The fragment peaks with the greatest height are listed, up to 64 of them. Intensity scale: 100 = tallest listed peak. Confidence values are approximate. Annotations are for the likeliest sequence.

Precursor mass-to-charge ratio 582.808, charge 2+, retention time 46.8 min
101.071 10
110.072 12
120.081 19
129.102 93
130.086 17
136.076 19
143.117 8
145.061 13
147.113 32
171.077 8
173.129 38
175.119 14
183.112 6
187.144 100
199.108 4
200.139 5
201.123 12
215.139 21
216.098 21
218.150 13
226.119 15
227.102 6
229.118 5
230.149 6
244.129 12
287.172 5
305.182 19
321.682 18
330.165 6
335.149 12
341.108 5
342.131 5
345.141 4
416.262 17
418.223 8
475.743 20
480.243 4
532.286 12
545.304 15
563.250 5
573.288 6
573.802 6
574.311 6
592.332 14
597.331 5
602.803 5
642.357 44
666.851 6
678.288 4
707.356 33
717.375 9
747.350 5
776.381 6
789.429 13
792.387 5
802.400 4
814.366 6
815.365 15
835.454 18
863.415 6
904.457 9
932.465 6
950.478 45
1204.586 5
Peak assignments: 147.113 is y1 +K | 218.150 is y2 +A | 305.182 is y3 +S | 592.332 is y6 +SSI | 707.356 is y7 +D | 835.454 is y8 +K | 950.478 is y9 +D | 475.743 is y9(2+) | 532.286 is y10(2+) +L | 215.139 is b2 +TL | 330.165 is b3 +D | 573.288 is b5 +KD | 747.350 is b7 +SS | 129.102 is y1-H2O | 130.086 is y1-NH3 | 200.139 is y2-H2O | 201.123 is y2-NH3 | 287.172 is y3-H2O | 932.465 is y9-H2O | 187.144 is a2 | 573.802 is parent-H2O(2+) | 229.118 is LD internal | 244.129 is DK internal
Putative IDs: {"TLDKDSSISAK": "confident"}
PTMs: none | Formula: C48H85N13O20 | Calculated monoisotopic mass: 1163.6034 Da | Backbone bonds with an ion: 9 of 10 | Measured neutral mass: 1163.601 Da | Peptide ends: one end was not made by the enzyme | Order not shown by the fragments: none

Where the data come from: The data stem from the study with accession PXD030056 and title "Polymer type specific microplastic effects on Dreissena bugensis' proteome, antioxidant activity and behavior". Species of origin: Dreissena rostriformis bugensis. Sample details: material: digestive gland. Proteins were digested with trypsin. Tandem mass spectra were obtained on Q Exactive HF-X.